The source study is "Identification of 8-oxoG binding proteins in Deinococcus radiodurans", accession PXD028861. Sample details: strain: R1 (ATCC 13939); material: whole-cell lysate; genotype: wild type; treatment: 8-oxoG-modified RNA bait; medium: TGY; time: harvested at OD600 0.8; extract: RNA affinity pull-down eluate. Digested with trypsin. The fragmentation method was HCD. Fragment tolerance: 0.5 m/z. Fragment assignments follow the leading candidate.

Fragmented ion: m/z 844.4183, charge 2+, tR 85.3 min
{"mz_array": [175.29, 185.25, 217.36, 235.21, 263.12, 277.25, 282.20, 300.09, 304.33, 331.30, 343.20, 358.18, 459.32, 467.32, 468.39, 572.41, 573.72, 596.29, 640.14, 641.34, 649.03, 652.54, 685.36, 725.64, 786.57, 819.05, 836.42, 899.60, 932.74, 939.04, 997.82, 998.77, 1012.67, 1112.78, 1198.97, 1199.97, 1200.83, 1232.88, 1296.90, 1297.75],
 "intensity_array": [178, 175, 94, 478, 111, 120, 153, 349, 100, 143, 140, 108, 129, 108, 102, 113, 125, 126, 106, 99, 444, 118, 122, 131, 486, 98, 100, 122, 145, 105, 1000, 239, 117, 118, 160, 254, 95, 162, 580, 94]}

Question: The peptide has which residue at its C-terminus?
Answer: Arginine, symbol R.

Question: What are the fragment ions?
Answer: 997.82 is y9, 1296.90 is y12, 235.21 is a2, 649.03 is y12^2+, 1199.97 is y11, 998.77 is y9 isotope, 175.29 is y1, 331.30 is y3, 459.32 is y4, 685.36 is y6, 1112.78 is y10, 572.41 is y5, 263.12 is b2, 640.14 is y12-H2O^2+, 1200.83 is y11 isotope, 1297.75 is y12 isotope

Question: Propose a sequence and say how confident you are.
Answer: DFEPSDPSQIIQGVR
Conf.: almost certain
Competing matches: none in contention

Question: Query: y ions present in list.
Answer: y1, y3, y4, y5, y6, y9, y10, y11 and y12.